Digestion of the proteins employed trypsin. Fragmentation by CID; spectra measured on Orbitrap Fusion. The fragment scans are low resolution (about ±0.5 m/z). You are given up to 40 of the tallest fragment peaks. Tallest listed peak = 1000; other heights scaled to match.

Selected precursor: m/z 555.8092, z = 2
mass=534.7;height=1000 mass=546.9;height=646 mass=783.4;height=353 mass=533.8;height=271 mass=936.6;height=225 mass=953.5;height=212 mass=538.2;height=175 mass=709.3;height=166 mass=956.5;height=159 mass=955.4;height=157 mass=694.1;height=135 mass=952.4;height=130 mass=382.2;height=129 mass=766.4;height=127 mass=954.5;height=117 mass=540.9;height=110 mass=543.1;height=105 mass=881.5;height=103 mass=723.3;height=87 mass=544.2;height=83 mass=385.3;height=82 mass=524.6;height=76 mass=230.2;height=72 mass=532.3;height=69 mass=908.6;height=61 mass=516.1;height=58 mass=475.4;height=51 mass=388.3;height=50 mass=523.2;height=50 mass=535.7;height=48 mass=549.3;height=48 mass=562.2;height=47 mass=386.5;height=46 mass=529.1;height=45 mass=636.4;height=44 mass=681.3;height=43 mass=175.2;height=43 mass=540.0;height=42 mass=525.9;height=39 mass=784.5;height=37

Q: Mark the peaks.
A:
mz,ion
175.2,y(1)
549.3,y(4)
636.4,y(5)
723.3,y(6)
388.3,b(2)
475.4,b(3)
562.2,b(4)
709.3,b(5)
766.4,b(6)
936.6,b(7)
385.3,y(3)-NH3
532.3,y(4)-NH3
681.3,a(5)
908.6,a(7)
546.9,p-H2O²⁺

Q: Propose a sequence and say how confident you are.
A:
#1 [+229.1629]-GTSSFGK[+42.0106]R (near certain, 99%)

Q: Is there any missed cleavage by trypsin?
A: None.

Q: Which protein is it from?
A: Large ribosomal subunit protein eL37 (RPL37, P61927), residues 4 to 11.

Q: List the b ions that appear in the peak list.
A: b2, b3, b4, b5, b6 and b7.

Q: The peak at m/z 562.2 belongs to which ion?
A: m/z 562.2 is b(4): the first 4 residues (GTSS), charge 1+.